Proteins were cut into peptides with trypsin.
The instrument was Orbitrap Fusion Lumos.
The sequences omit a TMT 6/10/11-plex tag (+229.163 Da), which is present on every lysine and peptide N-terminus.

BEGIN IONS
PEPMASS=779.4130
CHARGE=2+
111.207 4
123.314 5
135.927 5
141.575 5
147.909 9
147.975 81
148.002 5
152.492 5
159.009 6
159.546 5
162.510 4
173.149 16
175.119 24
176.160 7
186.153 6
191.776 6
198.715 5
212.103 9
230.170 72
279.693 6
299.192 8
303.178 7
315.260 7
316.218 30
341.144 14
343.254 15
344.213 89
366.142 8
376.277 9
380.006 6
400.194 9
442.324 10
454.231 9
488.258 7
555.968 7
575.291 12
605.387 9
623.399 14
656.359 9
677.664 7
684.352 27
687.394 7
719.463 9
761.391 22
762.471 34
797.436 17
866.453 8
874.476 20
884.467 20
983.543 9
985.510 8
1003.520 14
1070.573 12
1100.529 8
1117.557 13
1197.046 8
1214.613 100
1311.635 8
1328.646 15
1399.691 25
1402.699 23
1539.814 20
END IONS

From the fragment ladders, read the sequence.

From precursor m/z 779.4130 and charge 2+, the neutral mass comes to 1556.811 Da.

Here is the y series, read from the C-terminus and starting from water plus a proton (19.018):
y1 175.119: +156.101 = R
y2 303.178: +128.059 = Q
y4 488.258: +185.080 = perhaps A + N, or G + Q (order unknown)
y5 575.291: +87.033 = S
y7 761.391: +186.100 = perhaps S + V (order unknown)
y8 874.476: +113.085 = L/I
y9 1003.520: +129.044 = E
y10 1117.557: +114.037 = N
y11 1214.613: +97.056 = P
Subtracting the last y ion from MH+: 343.21 = N with the terminal +229.16

b series, N-terminal end first, starting from the mass of a proton (1.007):
b1 344.213: +343.206 = N with the terminal +229.16
b ion 684.352: +340.139 = unidentified residues
b ion 797.436: +113.084 = L/I
b ion 884.467: +87.031 = S
b ion 983.543: +99.076 = V
b ion 1070.573: +87.030 = S

These singly charged ions give only part of the sequence: NPNELSVS(185.080 Da)QR. L = Leu or Ile.

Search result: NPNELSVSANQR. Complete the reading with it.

Gap 185.080 -> AN (185.080)
The peptide's calculated mass is 1556.811 Da.

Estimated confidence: 0.99
Ion assignments:
mz,ion
1214.613,y11
344.213,b1
230.170,cleaved tag
316.218,a1
684.352,b4
175.119,y1
761.391,y7
884.467,b6
874.476,y8
797.436,b5
1003.520,y9
341.144,int. PNE
1117.557,y10
1070.573,b8
575.291,y5
212.103,int. PN
656.359,a4
454.231,int. PNEL
983.543,b7
400.194,y3-NH3
1100.529,y10-NH3
866.453,b6-H2O
985.510,y9-H2O
488.258,y4
303.178,y2